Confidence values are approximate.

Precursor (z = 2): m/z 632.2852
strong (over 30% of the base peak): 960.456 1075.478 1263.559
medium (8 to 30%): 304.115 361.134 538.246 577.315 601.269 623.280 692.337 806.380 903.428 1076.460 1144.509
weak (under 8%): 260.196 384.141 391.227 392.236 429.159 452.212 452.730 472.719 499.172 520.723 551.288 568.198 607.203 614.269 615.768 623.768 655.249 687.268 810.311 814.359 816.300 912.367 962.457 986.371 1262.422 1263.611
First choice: TSDGPNDWMIK
Match probability: 99%
Alternatives: none in contention
Mods: none; Elemental formula: C54H82N14O19S; Precursor mass error: -3.4 ppm; Intensity explained: 72%; Bond coverage: 7 of 10; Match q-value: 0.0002; Organism: Akkermansia muciniphila
Fragment annotation: 1263.559 parent, 960.456 y8, 1075.478 y9, 623.280 parent-H2O 2+, 903.428 y7, 538.246 y9 2+, 304.115 b3, 1144.509 y10-H2O, 806.380 y6, 577.315 y4, 692.337 y5, 361.134 b4, 260.196 y2, 986.371 b9-H2O, 623.768 parent-NH3 2+

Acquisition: Sample species: Akkermansia muciniphila ATCC BAA-835. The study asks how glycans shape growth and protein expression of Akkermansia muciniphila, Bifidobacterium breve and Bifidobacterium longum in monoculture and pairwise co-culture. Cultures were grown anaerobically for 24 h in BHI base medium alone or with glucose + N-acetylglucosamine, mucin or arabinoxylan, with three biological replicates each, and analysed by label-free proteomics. Recorded for this sample: strain: ATCC BAA-835; treatment: monoculture; medium: BHI base medium; material: cell pellet; time: 24 h. Digestion protease: trypsin. The data come from timsTOF Pro.